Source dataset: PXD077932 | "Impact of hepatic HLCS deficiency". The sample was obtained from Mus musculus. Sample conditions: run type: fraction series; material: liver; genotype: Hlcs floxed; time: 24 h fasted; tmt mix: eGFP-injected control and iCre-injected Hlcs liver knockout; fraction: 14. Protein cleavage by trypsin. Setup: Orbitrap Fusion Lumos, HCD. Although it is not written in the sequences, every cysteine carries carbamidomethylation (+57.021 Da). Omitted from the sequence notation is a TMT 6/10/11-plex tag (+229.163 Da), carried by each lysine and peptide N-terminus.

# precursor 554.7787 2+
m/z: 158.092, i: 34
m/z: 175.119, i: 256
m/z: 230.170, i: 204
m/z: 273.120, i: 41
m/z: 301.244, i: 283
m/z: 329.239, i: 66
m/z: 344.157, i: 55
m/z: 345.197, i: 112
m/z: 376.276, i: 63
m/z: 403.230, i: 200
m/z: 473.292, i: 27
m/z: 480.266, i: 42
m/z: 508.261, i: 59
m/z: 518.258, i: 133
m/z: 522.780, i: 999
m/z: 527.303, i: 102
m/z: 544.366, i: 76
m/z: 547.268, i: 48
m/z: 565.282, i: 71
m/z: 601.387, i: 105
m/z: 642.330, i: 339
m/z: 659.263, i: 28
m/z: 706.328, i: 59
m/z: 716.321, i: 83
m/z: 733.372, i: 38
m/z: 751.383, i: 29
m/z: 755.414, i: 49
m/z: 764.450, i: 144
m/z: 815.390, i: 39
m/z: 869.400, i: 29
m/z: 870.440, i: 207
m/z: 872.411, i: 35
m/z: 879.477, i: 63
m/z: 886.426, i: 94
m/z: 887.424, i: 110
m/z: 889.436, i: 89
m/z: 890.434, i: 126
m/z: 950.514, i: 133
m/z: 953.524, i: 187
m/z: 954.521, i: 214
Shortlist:
#1 VM(+15.99)DDLDR (confidence 99%)
Modified residues: oxidation on M2; Monoisotopic mass: 1107.5433 Da; Precursor error: -0.4 ppm; Share of listed intensity explained: 60%; Protein: Alanine--tRNA ligase, cytoplasmic (Aars1, Q8BGQ7); Position in protein: 825-831; Species: Mus musculus; Order not shown by the fragments: M2-D3, L5-D6
Identified fragments: 158.09: y1-NH3 | 175.12: y1 | 230.17: intact tag | 273.12: y2-NH3 | 301.24: a1 | 329.24: b1 | 403.23: y3 | 518.26: y4 | 522.78: prec-CH4SO 2+ | 527.30: b3-CH4SO | 642.33: b4-CH4SO | 706.33: b4 | 716.32: y6-CH4SO | 755.41: b5-CH4SO | 870.44: b6-CH4SO